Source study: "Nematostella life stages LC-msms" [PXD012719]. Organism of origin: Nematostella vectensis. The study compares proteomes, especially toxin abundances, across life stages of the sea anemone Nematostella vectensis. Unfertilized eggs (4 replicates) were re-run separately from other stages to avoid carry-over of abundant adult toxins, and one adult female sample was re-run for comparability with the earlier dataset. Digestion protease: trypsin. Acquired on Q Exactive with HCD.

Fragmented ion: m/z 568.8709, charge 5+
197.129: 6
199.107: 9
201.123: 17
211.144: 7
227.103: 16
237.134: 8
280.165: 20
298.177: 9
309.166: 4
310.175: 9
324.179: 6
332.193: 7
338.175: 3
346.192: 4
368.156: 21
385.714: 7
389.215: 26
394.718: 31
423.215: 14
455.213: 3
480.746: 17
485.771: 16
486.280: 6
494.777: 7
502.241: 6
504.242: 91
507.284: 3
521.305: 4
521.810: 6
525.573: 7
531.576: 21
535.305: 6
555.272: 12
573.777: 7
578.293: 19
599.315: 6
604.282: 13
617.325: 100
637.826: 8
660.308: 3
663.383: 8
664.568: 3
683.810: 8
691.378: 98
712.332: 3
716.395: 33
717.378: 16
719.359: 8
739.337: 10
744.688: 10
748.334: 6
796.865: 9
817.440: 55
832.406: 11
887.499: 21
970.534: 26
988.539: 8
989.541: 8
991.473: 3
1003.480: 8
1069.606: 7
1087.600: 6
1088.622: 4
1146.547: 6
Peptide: GEWVHPEIDNPEYKADDKLYMYK 0.90
Mods: none
Molecular formula: C130H186N30O40S
Calculated monoisotopic mass: 2839.3163 Da
Mass error: +0.6 ppm
Share of listed intensity explained: 12%
Backbone bonds with an ion: 10 of 22
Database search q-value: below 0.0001
Peak annotations: 310.175: y2 | 604.282: y4 | 480.746: y7^2 | 1146.547: y9 | 573.777: y9^2 | 637.826: y10^2 | 719.359: y11^2 | 832.406: y13^2 | 555.272: y13^3 | 1003.480: y16^2 | 712.332: y17^3 | 744.688: y18^3